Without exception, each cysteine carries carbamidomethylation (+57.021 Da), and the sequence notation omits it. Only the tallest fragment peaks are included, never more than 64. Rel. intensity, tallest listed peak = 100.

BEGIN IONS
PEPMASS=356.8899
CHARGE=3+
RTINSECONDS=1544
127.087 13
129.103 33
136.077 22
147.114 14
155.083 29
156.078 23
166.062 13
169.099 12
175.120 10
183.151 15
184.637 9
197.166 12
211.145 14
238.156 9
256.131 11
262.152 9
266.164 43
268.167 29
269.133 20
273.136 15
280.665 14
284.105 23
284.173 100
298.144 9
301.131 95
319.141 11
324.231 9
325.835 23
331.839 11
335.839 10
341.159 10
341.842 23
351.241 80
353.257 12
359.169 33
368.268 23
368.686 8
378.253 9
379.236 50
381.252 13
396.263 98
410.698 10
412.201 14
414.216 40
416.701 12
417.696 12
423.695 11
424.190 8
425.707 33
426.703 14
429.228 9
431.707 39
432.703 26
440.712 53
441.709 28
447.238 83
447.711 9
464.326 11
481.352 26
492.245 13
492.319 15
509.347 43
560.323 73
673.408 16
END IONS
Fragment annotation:
ion	m/z
y1-18	129.103
immonium Y	136.077
y1	147.114
b2-17	169.099
y2-18	266.164
int GPL	268.167
y4^2	280.665
y2	284.173
int PLI	324.231
a4	368.268
b4-18	378.253
b4-17	379.236
int GPLI	381.252
b4	396.263
int IYH	414.216
y3-18	429.228
y3	447.238
a5	481.352
b5-17	492.319
b5	509.347
y4	560.323
y5	673.408
First choice: KGPLIIYHK - 99%
Modified residues: none
Chemical formula: C52H85N13O11
Precursor error: -1.2 ppm
Bond coverage: 5 of 8
Source protein: 60S ribosomal protein L4 (LOC113508986, A0A7E5X5U8)
Location: 208-216
Neutral mass: 1067.648 Da

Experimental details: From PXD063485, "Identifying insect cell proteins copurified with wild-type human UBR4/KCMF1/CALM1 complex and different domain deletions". Sample from Trichoplusia ni. Sample details: strain: High Five cells; material: purified recombinant human UBR4/KCMF1/CALM1 complex with copurified insect proteins; extract: HisTrap affinity and size-exclusion purification. Proteolysis: trypsin. Instrument: Orbitrap Exploris 480, HCD.